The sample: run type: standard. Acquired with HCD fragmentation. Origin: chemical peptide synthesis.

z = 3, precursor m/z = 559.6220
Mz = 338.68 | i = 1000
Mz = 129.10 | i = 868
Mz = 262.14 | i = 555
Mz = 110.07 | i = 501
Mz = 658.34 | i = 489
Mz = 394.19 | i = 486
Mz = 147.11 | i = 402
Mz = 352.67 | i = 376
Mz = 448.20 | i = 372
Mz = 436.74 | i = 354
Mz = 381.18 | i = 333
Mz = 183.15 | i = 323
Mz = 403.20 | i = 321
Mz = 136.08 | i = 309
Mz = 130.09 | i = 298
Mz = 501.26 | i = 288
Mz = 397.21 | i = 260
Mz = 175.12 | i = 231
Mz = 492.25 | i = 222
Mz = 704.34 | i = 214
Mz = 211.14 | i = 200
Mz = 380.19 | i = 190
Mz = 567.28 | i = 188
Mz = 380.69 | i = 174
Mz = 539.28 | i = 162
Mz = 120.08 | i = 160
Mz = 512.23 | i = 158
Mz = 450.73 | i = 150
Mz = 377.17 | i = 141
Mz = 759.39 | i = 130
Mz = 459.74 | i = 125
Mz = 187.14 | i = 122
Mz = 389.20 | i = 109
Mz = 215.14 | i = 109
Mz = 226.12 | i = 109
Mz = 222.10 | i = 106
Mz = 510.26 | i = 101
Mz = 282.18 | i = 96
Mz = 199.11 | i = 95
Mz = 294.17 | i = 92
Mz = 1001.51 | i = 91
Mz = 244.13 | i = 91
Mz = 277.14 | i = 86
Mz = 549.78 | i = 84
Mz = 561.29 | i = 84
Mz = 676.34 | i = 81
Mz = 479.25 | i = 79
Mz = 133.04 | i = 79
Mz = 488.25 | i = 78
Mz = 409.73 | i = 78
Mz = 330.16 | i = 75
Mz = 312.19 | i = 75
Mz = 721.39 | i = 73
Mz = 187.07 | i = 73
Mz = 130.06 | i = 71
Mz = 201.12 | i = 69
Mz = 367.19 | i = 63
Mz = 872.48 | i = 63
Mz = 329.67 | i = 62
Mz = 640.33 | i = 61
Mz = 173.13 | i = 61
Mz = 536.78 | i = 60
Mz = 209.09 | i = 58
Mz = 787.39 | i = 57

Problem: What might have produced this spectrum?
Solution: HRSWHTLTPIADDK (confidence 99%)

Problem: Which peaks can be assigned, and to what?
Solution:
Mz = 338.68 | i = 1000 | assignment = ?
Mz = 129.10 | i = 868 | assignment = y1-H2O
Mz = 262.14 | i = 555 | assignment = y2
Mz = 110.07 | i = 501 | assignment = immonium H
Mz = 658.34 | i = 489 | assignment = y6
Mz = 394.19 | i = 486 | assignment = b6-H2O(2+)
Mz = 147.11 | i = 402 | assignment = y1
Mz = 352.67 | i = 376 | assignment = b5(2+)
Mz = 448.20 | i = 372 | assignment = y4
Mz = 436.74 | i = 354 | assignment = y8(2+)
Mz = 381.18 | i = 333 | assignment = ?
Mz = 183.15 | i = 323 | assignment = PI-CO internal
Mz = 403.20 | i = 321 | assignment = b6(2+)
Mz = 136.08 | i = 309 | assignment = ?
Mz = 130.09 | i = 298 | assignment = y1-NH3
Mz = 501.26 | i = 288 | assignment = b8-H2O(2+)
Mz = 397.21 | i = 260 | assignment = PIAD internal
Mz = 175.12 | i = 231 | assignment = ?
Mz = 492.25 | i = 222 | assignment = ?
Mz = 704.34 | i = 214 | assignment = b5
Mz = 211.14 | i = 200 | assignment = PI internal
Mz = 380.19 | i = 190 | assignment = y7(2+)
Mz = 567.28 | i = 188 | assignment = b4
Mz = 380.69 | i = 174 | assignment = ?
Mz = 539.28 | i = 162 | assignment = a4
Mz = 120.08 | i = 160 | assignment = ?
Mz = 512.23 | i = 158 | assignment = PIADD internal
Mz = 450.73 | i = 150 | assignment = b7-H2O(2+)
Mz = 377.17 | i = 141 | assignment = y3
Mz = 759.39 | i = 130 | assignment = y7
Mz = 459.74 | i = 125 | assignment = b7(2+)
Mz = 187.14 | i = 122 | assignment = TL-CO internal
Mz = 389.20 | i = 109 | assignment = ?
Mz = 215.14 | i = 109 | assignment = TL internal
Mz = 226.12 | i = 109 | assignment = ?
Mz = 222.10 | i = 106 | assignment = ?
Mz = 510.26 | i = 101 | assignment = b8(2+)
Mz = 282.18 | i = 96 | assignment = PIA internal
Mz = 199.11 | i = 95 | assignment = TP internal
Mz = 294.17 | i = 92 | assignment = b2
Mz = 1001.51 | i = 91 | assignment = b8-H2O
Mz = 244.13 | i = 91 | assignment = y2-H2O
Mz = 277.14 | i = 86 | assignment = b2-NH3
Mz = 549.78 | i = 84 | assignment = b9-H2O(2+)
Mz = 561.29 | i = 84 | assignment = y5
Mz = 676.34 | i = 81 | assignment = a5
Mz = 479.25 | i = 79 | assignment = ?
Mz = 133.04 | i = 79 | assignment = ?
Mz = 488.25 | i = 78 | assignment = ?
Mz = 409.73 | i = 78 | assignment = ?
Mz = 330.16 | i = 75 | assignment = ?
Mz = 312.19 | i = 75 | assignment = LTP internal
Mz = 721.39 | i = 73 | assignment = ?
Mz = 187.07 | i = 73 | assignment = AD internal
Mz = 130.06 | i = 71 | assignment = ?
Mz = 201.12 | i = 69 | assignment = ?
Mz = 367.19 | i = 63 | assignment = ?
Mz = 872.48 | i = 63 | assignment = y8
Mz = 329.67 | i = 62 | assignment = y6(2+)
Mz = 640.33 | i = 61 | assignment = y6-H2O
Mz = 173.13 | i = 61 | assignment = ?
Mz = 536.78 | i = 60 | assignment = ?
Mz = 209.09 | i = 58 | assignment = ?
Mz = 787.39 | i = 57 | assignment = ?

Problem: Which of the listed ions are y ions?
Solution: y1, y2, y3, y4, y5, y6, y7 and y8.

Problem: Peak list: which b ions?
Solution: b2, b4, b5, b6, b7 and b8.